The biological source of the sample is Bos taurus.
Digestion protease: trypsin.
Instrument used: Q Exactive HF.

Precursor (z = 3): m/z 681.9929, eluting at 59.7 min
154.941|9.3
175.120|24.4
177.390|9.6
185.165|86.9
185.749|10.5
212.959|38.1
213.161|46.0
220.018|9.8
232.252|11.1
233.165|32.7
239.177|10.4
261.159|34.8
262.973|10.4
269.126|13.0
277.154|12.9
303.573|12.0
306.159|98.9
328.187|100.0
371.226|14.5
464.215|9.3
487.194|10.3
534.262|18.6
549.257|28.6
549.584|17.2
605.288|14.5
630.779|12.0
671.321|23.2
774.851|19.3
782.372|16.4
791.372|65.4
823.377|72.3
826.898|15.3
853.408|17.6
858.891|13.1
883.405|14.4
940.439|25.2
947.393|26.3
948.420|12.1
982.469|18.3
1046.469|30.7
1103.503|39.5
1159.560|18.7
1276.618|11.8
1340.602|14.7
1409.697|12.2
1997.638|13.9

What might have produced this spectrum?
VLDAPGGGSMLVM(ox)EHLDMR (prob. 0.99)

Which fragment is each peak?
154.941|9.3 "unknown"
175.120|24.4 "y1"
177.390|9.6 "unknown"
185.165|86.9 "a2"
185.749|10.5 "unknown"
212.959|38.1 "unknown"
213.161|46.0 "b2"
220.018|9.8 "unknown"
232.252|11.1 "unknown"
233.165|32.7 "unknown"
239.177|10.4 "unknown"
261.159|34.8 "unknown"
262.973|10.4 "unknown"
269.126|13.0 "int(PGGG)"
277.154|12.9 "unknown"
303.573|12.0 "unknown"
306.159|98.9 "y2"
328.187|100.0 "b3"
371.226|14.5 "unknown"
464.215|9.3 "unknown"
487.194|10.3 "int(PGGGSM)"
534.262|18.6 "y4"
549.257|28.6 "unknown"
549.584|17.2 "unknown"
605.288|14.5 "unknown"
630.779|12.0 "unknown"
671.321|23.2 "y5"
774.851|19.3 "y14(2+)"
782.372|16.4 "y6-H2O"
791.372|65.4 "y15-CH4SO(2+)"
823.377|72.3 "y15(2+)"
826.898|15.3 "y16-CH4SO(2+)"
853.408|17.6 "unknown"
858.891|13.1 "y16(2+)"
883.405|14.4 "y7-CH4SO"
940.439|25.2 "unknown"
947.393|26.3 "y7"
948.420|12.1 "unknown"
982.469|18.3 "unknown"
1046.469|30.7 "y8"
1103.503|39.5 "unknown"
1159.560|18.7 "y9"
1276.618|11.8 "unknown"
1340.602|14.7 "unknown"
1409.697|12.2 "unknown"
1997.638|13.9 "unknown"

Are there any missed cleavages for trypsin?
No, none.

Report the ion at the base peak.
The identity of the m/z 328.187 peak is b3: the first 3 residues (VLD), charge 1+.

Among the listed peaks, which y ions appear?
y1, y2, y4, y5, y7, y8, y9, y14, y15 and y16.

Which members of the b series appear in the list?
b2 and b3.